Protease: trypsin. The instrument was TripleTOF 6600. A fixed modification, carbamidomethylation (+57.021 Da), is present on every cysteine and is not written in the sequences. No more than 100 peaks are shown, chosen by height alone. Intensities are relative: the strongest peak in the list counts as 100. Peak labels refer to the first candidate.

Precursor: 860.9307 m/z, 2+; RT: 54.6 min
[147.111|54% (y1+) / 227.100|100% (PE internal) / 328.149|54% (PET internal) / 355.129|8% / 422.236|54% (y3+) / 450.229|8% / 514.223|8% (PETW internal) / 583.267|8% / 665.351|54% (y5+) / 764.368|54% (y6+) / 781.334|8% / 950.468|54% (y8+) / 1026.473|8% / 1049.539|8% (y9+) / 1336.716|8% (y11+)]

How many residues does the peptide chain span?
It has 15 residues.

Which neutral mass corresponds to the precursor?
Subtract 1.00728 from the m/z and multiply the result by 2: 1719.847 Da.

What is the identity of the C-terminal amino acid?
Lysine (K).

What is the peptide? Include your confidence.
{"ASPETWVSVVNEFQK": "99%"}

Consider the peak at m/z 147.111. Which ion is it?
m/z 147.111 is identified as y1+, representing the last residue (K), charge 1+.

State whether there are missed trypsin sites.
It has none.